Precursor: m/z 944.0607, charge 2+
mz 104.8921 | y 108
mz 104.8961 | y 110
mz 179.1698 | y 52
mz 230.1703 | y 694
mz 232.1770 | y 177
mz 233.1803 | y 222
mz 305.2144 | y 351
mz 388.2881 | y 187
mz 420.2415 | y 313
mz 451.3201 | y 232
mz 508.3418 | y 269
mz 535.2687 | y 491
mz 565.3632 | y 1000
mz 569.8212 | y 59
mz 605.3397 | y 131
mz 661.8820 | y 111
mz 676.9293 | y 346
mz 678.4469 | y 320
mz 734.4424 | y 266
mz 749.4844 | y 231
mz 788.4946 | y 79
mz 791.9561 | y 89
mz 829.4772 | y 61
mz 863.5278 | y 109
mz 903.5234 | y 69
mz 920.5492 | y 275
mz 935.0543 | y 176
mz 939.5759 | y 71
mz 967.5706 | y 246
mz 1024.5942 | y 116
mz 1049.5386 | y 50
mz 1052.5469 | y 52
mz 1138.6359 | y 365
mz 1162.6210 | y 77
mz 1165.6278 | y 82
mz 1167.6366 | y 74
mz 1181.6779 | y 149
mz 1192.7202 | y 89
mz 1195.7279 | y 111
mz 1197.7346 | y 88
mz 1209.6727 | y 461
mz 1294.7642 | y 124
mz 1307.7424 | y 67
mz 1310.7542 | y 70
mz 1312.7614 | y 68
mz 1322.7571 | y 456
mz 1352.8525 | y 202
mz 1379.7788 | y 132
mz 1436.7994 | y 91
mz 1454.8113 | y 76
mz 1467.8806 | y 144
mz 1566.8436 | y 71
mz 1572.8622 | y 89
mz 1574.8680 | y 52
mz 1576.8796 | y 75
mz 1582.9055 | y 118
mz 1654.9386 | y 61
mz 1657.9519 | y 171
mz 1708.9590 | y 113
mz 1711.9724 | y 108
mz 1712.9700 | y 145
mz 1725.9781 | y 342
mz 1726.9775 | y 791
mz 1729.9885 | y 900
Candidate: (tmtpro)-DDK(tmtpro)GNAIGGK(tmtpro), 0.99
Chemical formula: C63[13C]21H142N16[15N]6O25
Precursor mass error: +1.3 ppm
Explained intensity: 56%
Backbone bonds with an ion: 9 of 9
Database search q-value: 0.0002
Protein: Aldo-keto reductase family 1 member B10 (AKR1B10, O60218)
Location: 126-135
Species: Homo sapiens
Fragment ions:
mz 104.8921 | y 108 | label unassigned
mz 104.8961 | y 110 | label unassigned
mz 179.1698 | y 52 | label unassigned
mz 230.1703 | y 694 | label unassigned
mz 232.1770 | y 177 | label unassigned
mz 233.1803 | y 222 | label unassigned
mz 305.2144 | y 351 | label tag ion
mz 388.2881 | y 187 | label unassigned
mz 420.2415 | y 313 | label b1
mz 451.3201 | y 232 | label y1
mz 508.3418 | y 269 | label y2
mz 535.2687 | y 491 | label b2
mz 565.3632 | y 1000 | label y3
mz 569.8212 | y 59 | label b5++
mz 605.3397 | y 131 | label b6++
mz 661.8820 | y 111 | label b7++
mz 676.9293 | y 346 | label y8++
mz 678.4469 | y 320 | label y4
mz 734.4424 | y 266 | label y9++
mz 749.4844 | y 231 | label y5
mz 788.4946 | y 79 | label unassigned
mz 791.9561 | y 89 | label unassigned
mz 829.4772 | y 61 | label unassigned
mz 863.5278 | y 109 | label y6
mz 903.5234 | y 69 | label y7-NH3
mz 920.5492 | y 275 | label y7
mz 935.0543 | y 176 | label prec-H2O++
mz 939.5759 | y 71 | label a3
mz 967.5706 | y 246 | label b3
mz 1024.5942 | y 116 | label b4
mz 1049.5386 | y 50 | label unassigned
mz 1052.5469 | y 52 | label unassigned
mz 1138.6359 | y 365 | label b5
mz 1162.6210 | y 77 | label unassigned
mz 1165.6278 | y 82 | label unassigned
mz 1167.6366 | y 74 | label unassigned
mz 1181.6779 | y 149 | label a6
mz 1192.7202 | y 89 | label unassigned
mz 1195.7279 | y 111 | label unassigned
mz 1197.7346 | y 88 | label unassigned
mz 1209.6727 | y 461 | label b6
mz 1294.7642 | y 124 | label a7
mz 1307.7424 | y 67 | label unassigned
mz 1310.7542 | y 70 | label unassigned
mz 1312.7614 | y 68 | label unassigned
mz 1322.7571 | y 456 | label b7
mz 1352.8525 | y 202 | label y8
mz 1379.7788 | y 132 | label b8
mz 1436.7994 | y 91 | label b9
mz 1454.8113 | y 76 | label unassigned
mz 1467.8806 | y 144 | label y9
mz 1566.8436 | y 71 | label unassigned
mz 1572.8622 | y 89 | label unassigned
mz 1574.8680 | y 52 | label unassigned
mz 1576.8796 | y 75 | label unassigned
mz 1582.9055 | y 118 | label unassigned
mz 1654.9386 | y 61 | label unassigned
mz 1657.9519 | y 171 | label unassigned
mz 1708.9590 | y 113 | label unassigned
mz 1711.9724 | y 108 | label unassigned
mz 1712.9700 | y 145 | label unassigned
mz 1725.9781 | y 342 | label unassigned
mz 1726.9775 | y 791 | label unassigned
mz 1729.9885 | y 900 | label unassigned

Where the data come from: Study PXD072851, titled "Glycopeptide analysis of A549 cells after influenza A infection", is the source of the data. Sample details: organism: Homo sapiens; influenza A virus; strain: A549; material: cells; fraction: F13. The protein sample was treated with trypsin for digestion. Which fragmentation method? HCD.